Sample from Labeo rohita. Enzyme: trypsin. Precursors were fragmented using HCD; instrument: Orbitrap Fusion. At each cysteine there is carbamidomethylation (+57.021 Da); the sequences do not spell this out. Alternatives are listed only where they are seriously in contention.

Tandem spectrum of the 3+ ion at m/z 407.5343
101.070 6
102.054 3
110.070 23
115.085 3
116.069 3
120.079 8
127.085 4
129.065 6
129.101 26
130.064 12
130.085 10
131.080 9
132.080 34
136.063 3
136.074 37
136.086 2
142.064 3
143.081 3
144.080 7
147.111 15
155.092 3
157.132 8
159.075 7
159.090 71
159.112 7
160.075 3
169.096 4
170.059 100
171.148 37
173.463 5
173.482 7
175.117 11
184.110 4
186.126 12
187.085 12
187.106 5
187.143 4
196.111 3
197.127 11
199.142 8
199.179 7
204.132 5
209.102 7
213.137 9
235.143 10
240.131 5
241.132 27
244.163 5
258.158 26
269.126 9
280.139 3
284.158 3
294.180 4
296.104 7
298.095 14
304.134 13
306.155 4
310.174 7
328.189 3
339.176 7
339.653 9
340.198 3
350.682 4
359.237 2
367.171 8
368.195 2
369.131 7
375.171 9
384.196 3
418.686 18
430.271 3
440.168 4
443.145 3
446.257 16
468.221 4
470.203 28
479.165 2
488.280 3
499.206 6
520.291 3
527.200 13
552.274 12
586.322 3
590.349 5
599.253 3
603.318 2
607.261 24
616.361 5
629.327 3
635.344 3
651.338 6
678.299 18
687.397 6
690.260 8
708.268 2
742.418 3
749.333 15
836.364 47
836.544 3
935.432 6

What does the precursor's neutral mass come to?
1219.581 Da, found by subtracting 1.00728 from the m/z and multiplying the difference by 3.

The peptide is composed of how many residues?
Length: 10 residues.

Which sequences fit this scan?
WVVSAAHCYK, 0.99

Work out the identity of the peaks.
110.070 = immonium H, 129.101 = y1-H2O, 130.085 = y1-NH3, 136.074 = immonium Y, 147.111 = y1, 159.090 = immonium W, 258.158 = a2, 280.139 = AAH internal, 304.134 = y4++, 310.174 = y2, 339.653 = y5++, 367.171 = SAAH internal, 369.131 = AHC internal, 375.171 = y6++, 418.686 = y7++, 440.168 = AAHC internal, 468.221 = y8++, 470.203 = y3, 607.261 = y4, 678.299 = y5, 749.333 = y6, 836.364 = y7, 935.432 = y8

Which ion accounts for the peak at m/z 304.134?
The signal at m/z 304.134 is annotated y4++: the last 4 residues (HCYK), charge 2+.

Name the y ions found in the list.
y1, y2, y3, y4, y5, y6, y7 and y8.

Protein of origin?
Serine protease 1 (PRSS1, P00760, Bos taurus), residues 57 to 66 (shared; other genes: 5).

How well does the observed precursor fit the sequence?
Taking 407.5342 as the calculated m/z, the error equals +0.2 ppm.